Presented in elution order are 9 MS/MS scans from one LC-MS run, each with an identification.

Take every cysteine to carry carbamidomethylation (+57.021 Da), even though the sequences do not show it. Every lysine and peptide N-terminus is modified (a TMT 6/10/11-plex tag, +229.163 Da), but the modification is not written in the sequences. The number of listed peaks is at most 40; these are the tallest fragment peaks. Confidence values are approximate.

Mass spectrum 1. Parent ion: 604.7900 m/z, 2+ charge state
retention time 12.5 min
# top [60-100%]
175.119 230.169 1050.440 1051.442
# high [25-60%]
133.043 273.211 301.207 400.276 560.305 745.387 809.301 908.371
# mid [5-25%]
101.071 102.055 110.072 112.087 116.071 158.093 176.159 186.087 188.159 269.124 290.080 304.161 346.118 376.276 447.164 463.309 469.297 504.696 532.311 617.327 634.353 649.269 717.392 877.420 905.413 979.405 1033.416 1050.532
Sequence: AVCGQCER
Confidence: 99%
Elemental formula: C44[13C]4H82N15[15N]O16S2; Explained intensity: 68%; Measured neutral mass: 1207.565 Da
Identified fragments:
ion	m/z
Q immonium	101.071
E immonium	102.055
R-NH3 immonium	112.087
C(cam) immonium	133.043
y1-NH3	158.093
y1	175.119
int(GQ)	186.087
cleaved tag	230.169
a1	273.211
int(CE)	290.080
b1	301.207
y2	304.161
int(CGQ)	346.118
b2	400.276
y3-NH3	447.164
a3	532.311
b3	560.305
b4	617.327
y5	649.269
a5	717.392
b5	745.387
y6	809.301
a6	877.420
b6	905.413
y7	908.371

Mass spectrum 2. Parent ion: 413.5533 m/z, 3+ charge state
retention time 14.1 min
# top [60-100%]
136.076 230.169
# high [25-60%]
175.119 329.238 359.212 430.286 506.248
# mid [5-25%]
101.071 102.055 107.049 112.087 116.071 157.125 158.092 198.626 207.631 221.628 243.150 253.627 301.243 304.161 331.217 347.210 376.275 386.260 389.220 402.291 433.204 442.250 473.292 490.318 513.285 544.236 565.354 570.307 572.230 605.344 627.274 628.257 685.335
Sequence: EM[Oxidation]AGDNK
Confidence: 99%
Elemental formula: C45[13C]8H89N11[15N]2O18S; Explained intensity: 36%; Measured neutral mass: 1237.638 Da
Identified fragments:
ion	m/z
E immonium	102.055
cleaved tag	230.169
a1	331.217
b1	359.212
y1	376.275
b2-CH4SO	442.250
y2-NH3	473.292
y2	490.318
b2	506.248
b3-CH4SO	513.285
b4-CH4SO	570.307
y3	605.344
b5-CH4SO	685.335

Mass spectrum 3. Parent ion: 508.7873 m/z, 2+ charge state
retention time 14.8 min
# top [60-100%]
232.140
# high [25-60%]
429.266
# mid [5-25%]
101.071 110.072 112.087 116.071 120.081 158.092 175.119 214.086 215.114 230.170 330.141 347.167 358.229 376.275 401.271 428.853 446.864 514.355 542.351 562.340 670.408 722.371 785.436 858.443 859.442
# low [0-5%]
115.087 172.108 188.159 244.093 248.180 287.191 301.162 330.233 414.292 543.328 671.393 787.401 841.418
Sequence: GAAIQDGR
Confidence: 99%
Elemental formula: C39[13C]4H74N13[15N]O14; Explained intensity: 65%; Measured neutral mass: 1015.560 Da
Identified fragments:
ion	m/z
Q immonium	101.071
R-NH3 immonium	112.087
y1-NH3	158.092
y1	175.119
y2-NH3	215.114
cleaved tag	230.170
y2	232.140
int(QD)	244.093
b1	287.191
y3-NH3	330.141
a2	330.233
y3	347.167
b2	358.229
a3	401.271
b3	429.266
a4	514.355
b4	542.351
b5	670.408
b6	785.436

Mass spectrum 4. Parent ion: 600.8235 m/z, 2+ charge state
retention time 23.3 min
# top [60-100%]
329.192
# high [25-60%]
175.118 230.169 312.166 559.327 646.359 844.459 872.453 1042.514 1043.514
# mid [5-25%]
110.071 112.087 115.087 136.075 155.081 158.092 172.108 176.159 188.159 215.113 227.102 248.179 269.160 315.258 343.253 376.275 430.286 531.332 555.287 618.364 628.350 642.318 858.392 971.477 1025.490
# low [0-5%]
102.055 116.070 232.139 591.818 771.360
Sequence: LSESPEPGR
Confidence: 99%
Elemental formula: C48[13C]4H86N13[15N]O18; Explained intensity: 78%; Measured neutral mass: 1199.632 Da
Identified fragments:
ion	m/z
E immonium	102.055
R-NH3 immonium	112.087
int(PG)	155.081
y1-NH3	158.092
y1	175.118
y2-NH3	215.113
int(PE)	227.102
cleaved tag	230.169
y2	232.139
y3-NH3	312.166
a1	315.258
y3	329.192
b1	343.253
b2	430.286
a3	531.332
y5	555.287
b3	559.327
p-H2O^2	591.818
a4	618.364
b4-H2O	628.350
y6	642.318
b4	646.359
y7	771.360
a6	844.459
y8	858.392
b6	872.453

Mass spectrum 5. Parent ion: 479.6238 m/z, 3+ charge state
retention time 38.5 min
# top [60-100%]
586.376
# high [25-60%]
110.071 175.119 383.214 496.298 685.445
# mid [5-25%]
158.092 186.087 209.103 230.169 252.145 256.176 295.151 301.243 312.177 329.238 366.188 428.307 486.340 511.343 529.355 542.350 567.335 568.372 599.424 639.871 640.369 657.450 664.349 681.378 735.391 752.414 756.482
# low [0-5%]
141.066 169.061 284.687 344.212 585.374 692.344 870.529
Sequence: VVTGVANALAHR
Confidence: 99%
Elemental formula: C60[13C]4H110N19[15N]O17; Explained intensity: 87%; Measured neutral mass: 1435.850 Da
Identified fragments:
ion	m/z
H immonium	110.071
y1-NH3	158.092
y1	175.119
int(AN)	186.087
int(AH)	209.103
cleaved tag	230.169
y2-NH3	295.151
a1	301.243
y2	312.177
b1	329.238
y3-NH3	366.188
y3	383.214
b2	428.307
y4	496.298
b3-H2O	511.343
b3	529.355
y5	567.335
b4	586.376
a5	657.450
y6-NH3	664.349
y6	681.378
b5	685.445
y7-NH3	735.391
y7	752.414
b6	756.482
b7	870.529

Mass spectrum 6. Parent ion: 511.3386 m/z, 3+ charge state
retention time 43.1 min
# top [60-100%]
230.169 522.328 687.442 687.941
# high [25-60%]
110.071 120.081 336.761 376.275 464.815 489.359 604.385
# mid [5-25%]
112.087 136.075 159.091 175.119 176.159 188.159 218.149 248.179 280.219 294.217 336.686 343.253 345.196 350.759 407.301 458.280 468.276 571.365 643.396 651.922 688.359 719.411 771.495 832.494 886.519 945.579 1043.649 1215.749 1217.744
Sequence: KLLDDIK
Confidence: 95%
Elemental formula: C62[13C]12H129N12[15N]3O18; Explained intensity: 42%; Measured neutral mass: 1530.994 Da
Identified fragments:
ion	m/z
cleaved tag	230.169
b1^2	294.217
b2^2	350.759
y1	376.275
b3^2	407.301
b4^2	464.815
y2	489.359
b5^2	522.328
y3	604.385
y4	719.411
y5	832.494
y6	945.579
b5	1043.649

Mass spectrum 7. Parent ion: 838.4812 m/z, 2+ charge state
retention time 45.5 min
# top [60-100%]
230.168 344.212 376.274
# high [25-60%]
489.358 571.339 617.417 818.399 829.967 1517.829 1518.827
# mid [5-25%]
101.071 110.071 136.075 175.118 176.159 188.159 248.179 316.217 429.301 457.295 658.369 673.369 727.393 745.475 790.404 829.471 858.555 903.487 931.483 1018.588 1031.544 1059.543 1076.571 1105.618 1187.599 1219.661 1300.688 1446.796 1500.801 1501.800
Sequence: NLNSCLQQLK
Confidence: 99%
Elemental formula: C66[13C]8H128N18[15N]2O21S; Explained intensity: 76%; Measured neutral mass: 1674.948 Da
Identified fragments:
ion	m/z
Q immonium	101.071
cleaved tag	230.168
a1	316.217
b1	344.212
y1	376.274
a2	429.301
b2	457.295
y2	489.358
b3	571.339
y3	617.417
b4	658.369
y4	745.475
a5	790.404
b5	818.399
p-H2O^2	829.471
p-NH3^2	829.967
y5	858.555
a6	903.487
b6	931.483
y6	1018.588
a7	1031.544
b7	1059.543
y7	1105.618
b8	1187.599
y8	1219.661
b9	1300.688

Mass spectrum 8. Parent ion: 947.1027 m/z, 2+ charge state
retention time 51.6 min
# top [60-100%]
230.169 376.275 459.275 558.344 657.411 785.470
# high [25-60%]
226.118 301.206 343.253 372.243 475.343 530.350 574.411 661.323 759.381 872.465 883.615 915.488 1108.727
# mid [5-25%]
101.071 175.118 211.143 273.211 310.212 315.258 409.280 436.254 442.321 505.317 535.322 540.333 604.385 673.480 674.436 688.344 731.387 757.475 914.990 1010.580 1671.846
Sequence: AASVVQPQPLVVVK
Confidence: 99%
Elemental formula: C82[13C]8H155N19[15N]2O22; Explained intensity: 73%; Measured neutral mass: 1892.191 Da
Identified fragments:
ion	m/z
Q immonium	101.071
int(PL)	211.143
int(QP)	226.118
cleaved tag	230.169
a1	273.211
b1	301.206
int(PLV)	310.212
b2	372.243
y1	376.275
int(PLVV)	409.280
int(PQPL)	436.254
b3	459.275
y2	475.343
a4	530.350
int(PQPLV)	535.322
b4-H2O	540.333
b4	558.344
y3	574.411
b5	657.411
y4	673.480
a6	757.475
b6	785.470
y6	883.615
b8	1010.580
y8	1108.727

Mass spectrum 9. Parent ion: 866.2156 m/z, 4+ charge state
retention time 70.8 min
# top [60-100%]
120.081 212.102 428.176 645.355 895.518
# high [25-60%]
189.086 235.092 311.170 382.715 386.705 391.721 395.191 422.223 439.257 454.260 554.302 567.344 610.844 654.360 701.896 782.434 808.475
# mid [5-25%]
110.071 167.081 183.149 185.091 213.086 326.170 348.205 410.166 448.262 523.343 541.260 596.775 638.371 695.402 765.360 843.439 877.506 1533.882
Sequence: SHIQSLPDLSLLPNVTGGLAPLPSAGDLFSTD
Confidence: 90%
Elemental formula: C152[13C]4H250N37[15N]O50; Explained intensity: 80%; Measured neutral mass: 3460.833 Da
Identified fragments:
ion	m/z
H immonium	110.071
F immonium	120.081
int(PS-H2O)	167.081
int(PS)	185.091
int(ST)	189.086
int(PN)	212.102
int(PD)	213.086
y2	235.092
int(PNV)	311.170
int(LPD)	326.170
b4^2	348.205
b5-H2O^2	382.715
b5^2	391.721
int(PSAGD)	428.176
b6-H2O^2	439.257
b6^2	448.262
b2	454.260
int(PSAGDL)	541.260
b8^2	554.302
b3	567.344
b9^2	610.844
b10-H2O^2	645.355
b10^2	654.360
b4	695.402
b11-H2O^2	701.896
b5	782.434
b6-H2O	877.506
b6	895.518
b12	1533.882

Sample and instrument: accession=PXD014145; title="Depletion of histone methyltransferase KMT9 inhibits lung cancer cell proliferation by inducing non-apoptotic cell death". The sample was taken from Homo sapiens. The sample: strain: A549; material: cells; time: 3 days after transfection; medium: DMEM with 10% fetal calf serum; mixed conditions: siControl and siKMT9alpha knock-down, 4 replicates each. Digestion protease: trypsin. Tandem mass spectra were obtained on Q Exactive by means of HCD fragmentation.